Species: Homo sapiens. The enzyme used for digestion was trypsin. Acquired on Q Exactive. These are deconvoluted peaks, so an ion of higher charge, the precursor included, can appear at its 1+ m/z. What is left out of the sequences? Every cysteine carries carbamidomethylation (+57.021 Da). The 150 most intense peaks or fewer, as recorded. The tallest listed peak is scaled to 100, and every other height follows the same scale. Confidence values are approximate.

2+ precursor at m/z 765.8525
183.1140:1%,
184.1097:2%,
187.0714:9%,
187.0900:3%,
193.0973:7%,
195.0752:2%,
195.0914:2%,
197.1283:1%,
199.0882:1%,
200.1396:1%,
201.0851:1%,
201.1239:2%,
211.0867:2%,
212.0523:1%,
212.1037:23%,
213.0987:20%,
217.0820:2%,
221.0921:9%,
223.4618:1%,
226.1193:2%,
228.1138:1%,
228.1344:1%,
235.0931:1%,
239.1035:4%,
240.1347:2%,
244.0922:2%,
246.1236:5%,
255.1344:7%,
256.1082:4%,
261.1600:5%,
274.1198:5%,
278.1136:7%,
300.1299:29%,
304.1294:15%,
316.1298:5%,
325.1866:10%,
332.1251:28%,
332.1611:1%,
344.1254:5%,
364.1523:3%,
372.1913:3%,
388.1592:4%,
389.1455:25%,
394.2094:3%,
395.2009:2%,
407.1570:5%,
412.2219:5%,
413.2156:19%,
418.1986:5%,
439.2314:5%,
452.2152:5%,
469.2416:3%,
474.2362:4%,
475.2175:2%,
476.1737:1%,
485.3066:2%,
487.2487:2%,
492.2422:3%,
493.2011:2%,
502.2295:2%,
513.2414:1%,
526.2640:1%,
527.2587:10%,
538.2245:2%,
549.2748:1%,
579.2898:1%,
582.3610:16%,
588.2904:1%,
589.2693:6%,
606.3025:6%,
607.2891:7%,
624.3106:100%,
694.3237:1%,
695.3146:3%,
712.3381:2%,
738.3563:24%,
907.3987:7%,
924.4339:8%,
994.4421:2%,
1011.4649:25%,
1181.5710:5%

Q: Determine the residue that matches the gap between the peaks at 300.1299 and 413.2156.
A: gap=113.0857; residue=leucine or isoleucine (L/I); residue mass=113.0841

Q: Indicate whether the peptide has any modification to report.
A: Nope.

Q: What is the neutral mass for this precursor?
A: Using (m/z − 1.00728) × 2, the mass is 1529.690 Da.

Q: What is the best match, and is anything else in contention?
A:
* EGYGLSWNPNLSGH: 99%

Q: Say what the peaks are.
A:
- internal LS-H2O, 183.1140
- internal NP-CO, 184.1097
- b2, 187.0714
- internal GY-CO, 193.0973
- internal NL-CO, 200.1396
- internal LS, 201.1239
- internal NP, 212.1037
- y2, 213.0987
- internal GY, 221.0921
- internal NL, 228.1344
- internal SW-CO, 246.1236
- internal SW-H2O, 256.1082
- internal SW, 274.1198
- internal GYG, 278.1136
- y3, 300.1299
- internal PNL, 325.1866
- b3-H2O, 332.1251
- internal NLSG, 372.1913
- internal SWN, 388.1592
- b4-H2O, 389.1455
- y4-H2O, 395.2009
- b4, 407.1570
- internal PNLS, 412.2219
- y4, 413.2156
- internal NPNL, 439.2314
- internal PNLSG, 469.2416
- b5-H2O, 502.2295
- y5, 527.2587
- y6-H2O, 606.3025
- y6-NH3, 607.2891
- y6, 624.3106
- y7, 738.3563
- b8, 907.3987
- y8, 924.4339
- y9-NH3, 994.4421
- y9, 1011.4649
- y11, 1181.5710

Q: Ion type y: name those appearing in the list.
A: y2, y3, y4, y5, y6, y7, y8, y9 and y11.